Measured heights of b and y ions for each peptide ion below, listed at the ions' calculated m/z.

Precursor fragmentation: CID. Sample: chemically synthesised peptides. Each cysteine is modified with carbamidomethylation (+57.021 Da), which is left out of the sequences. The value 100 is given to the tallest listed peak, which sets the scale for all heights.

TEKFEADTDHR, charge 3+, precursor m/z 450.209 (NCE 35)
156.59 11 y2^2+
175.12 8 y1
214.11 3 y3^2+
231.10 21 b2
264.63 40 y4^2+
312.18 62 y2
318.16 2 b5^2+
322.14 16 y5^2+
353.67 8 b6^2+
357.66 27 y6^2+
359.19 3 b3
411.19 19 b7^2+
422.18 4 y7^2+
427.20 22 y3
461.71 2 b8^2+
495.72 26 y8^2+
506.26 4 b4
519.22 7 b9^2+
528.25 26 y4
559.76 100 y9^2+
587.75 5 b10^2+
624.29 12 y10^2+
635.30 14 b5
643.28 18 y5
706.34 7 b6
714.32 10 y6
821.37 16 b7
843.36 2 y7
990.43 3 y8
1037.44 4 b9

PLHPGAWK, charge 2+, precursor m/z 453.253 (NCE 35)
147.11 7 y1
211.14 15 b2
223.13 1 b4^2+
251.64 3 b5^2+
279.66 5 y5^2+
287.16 2 b6^2+
333.19 3 y2
348.20 100 b3
380.20 3 b7^2+
404.73 11 y7^2+
445.26 44 b4
461.25 5 y4
502.28 1 b5
558.30 91 y5
573.31 4 b6
695.36 72 y6
759.39 27 b7
808.45 6 y7

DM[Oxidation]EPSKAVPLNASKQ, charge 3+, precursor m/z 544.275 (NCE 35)
181.61 2 y3^2+
263.07 6 b2
274.15 1 y5^2+
275.17 2 y2
352.65 1 b6^2+
362.20 7 y3
379.21 92 y7^2+
388.17 19 b7^2+
392.11 7 b3
428.75 8 y8^2+
433.24 6 y4
437.70 34 b8^2+
486.23 10 b9^2+
547.28 2 y5
599.79 6 b11^2+
620.36 20 y12^2+
635.31 9 b12^2+
660.37 6 y6
678.83 2 b13^2+
684.88 14 y13^2+
704.29 3 b6
742.87 19 b14^2+
757.42 100 y7
758.40 37 y14^2+
775.33 35 b7
856.49 2 y8
874.40 53 b8

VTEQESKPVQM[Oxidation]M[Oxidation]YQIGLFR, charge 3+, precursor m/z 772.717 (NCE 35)
322.19 9 y2
330.17 2 b3
435.27 4 y3
458.22 5 b4
492.29 30 y4
522.27 2 y8^2+
587.27 16 b5
595.79 16 y9^2+
605.38 21 y5
637.31 4 b11^2+
659.82 16 y10^2+
674.30 7 b6
709.35 2 y11^2+
710.83 5 b12^2+
733.44 20 y6
757.88 61 y12^2+
792.36 4 b13^2+
802.39 11 b7
821.93 30 y13^2+
856.39 16 b14^2+
865.44 100 y14^2+
896.50 14 y7
899.45 2 b8
912.93 16 b15^2+
929.96 88 y15^2+
941.44 5 b16^2+
993.99 73 y16^2+
997.98 7 b17^2+
998.52 20 b9
1043.53 7 y8
1058.51 77 y17^2+
1071.52 4 b18^2+
1109.04 9 y18^2+
1126.57 7 b10
1190.57 7 y9

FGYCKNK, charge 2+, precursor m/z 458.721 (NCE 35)
147.11 33 y1
205.10 33 b2
261.16 33 y2
356.68 56 y5^2+
368.16 22 b3
385.19 100 y6^2+
385.67 11 b6^2+
389.25 33 y3
528.19 22 b4
549.28 56 y4
656.29 11 b5
712.34 44 y5
769.37 67 y6
770.33 78 b6

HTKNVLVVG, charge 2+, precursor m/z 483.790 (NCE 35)
175.11 15 y2
239.11 3 b2
274.18 3 y3
290.66 1 b5^2+
347.21 5 b6^2+
367.21 4 b3
387.26 14 y4
396.74 100 b7^2+
415.26 2 y8^2+
446.27 97 b8^2+
580.32 7 b5
693.40 10 b6
728.47 3 y7
792.47 25 b7
829.51 3 y8

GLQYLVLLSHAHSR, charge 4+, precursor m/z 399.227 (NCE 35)
171.11 8 b2
175.12 2 y1
269.81 3 y7^3+
299.17 3 b3
304.16 4 y5^2+
307.51 22 y8^3+
340.53 7 y9^3+
347.67 12 y6^2+
378.22 3 y10^3+
404.21 12 y7^2+
432.58 24 y11^3+
460.76 57 y8^2+
470.25 90 y4
475.27 100 y12^3+
510.29 20 y9^2+
566.83 2 y10^2+
575.32 17 b5
674.39 10 b6
787.47 2 b7

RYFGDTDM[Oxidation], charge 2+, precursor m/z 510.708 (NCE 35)
166.05 35 y1
262.63 11 b4^2+
281.08 31 y2
320.17 31 b2
370.67 4 b6^2+
382.13 38 y3
428.19 11 b7^2+
467.24 51 b3
497.15 12 y4
524.26 14 b4
554.18 25 y5
639.29 55 b5
701.24 27 y6
740.34 49 b6
855.36 100 b7
864.31 2 y7

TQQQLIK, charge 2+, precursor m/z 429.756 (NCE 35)
147.11 14 y1
230.11 40 b2
260.20 17 y2
358.17 6 b3
373.28 8 y3
379.23 10 y6^2+
486.23 4 b4
501.34 13 y4
599.31 14 b5
629.40 100 y5
712.40 19 b6
757.46 1 y6

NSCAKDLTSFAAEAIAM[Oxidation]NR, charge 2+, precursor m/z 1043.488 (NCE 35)
362.11 8 b3
433.15 8 b4
507.23 33 y4
620.32 17 y5
676.27 33 b6
691.36 42 y6
789.36 42 b7
820.40 33 y7
827.42 33 y15^2+
862.94 17 y16^2+
890.40 25 b8
891.44 67 y8
942.95 17 y17^2+
962.47 75 y9
977.44 17 b9
986.47 25 y18^2+
1109.54 50 y10
1124.50 25 b10
1195.54 25 b11
1196.57 100 y11
1266.58 17 b12
1297.62 100 y12
1395.62 25 b13
1410.70 58 y13
1466.66 17 b14
1525.73 75 y14
1579.74 33 b15
1650.78 8 b16
1653.83 8 y15

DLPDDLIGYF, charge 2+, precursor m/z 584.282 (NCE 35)
166.09 9 y1
229.12 4 b2
326.17 2 b3
329.15 6 y2
386.17 51 y3
441.20 7 b4
499.26 29 y4
556.22 100 b5
612.34 7 y5
669.31 23 b6
727.37 7 y6
782.39 54 b7
839.41 9 b8
842.39 2 y7
939.45 9 y8
1002.48 50 b9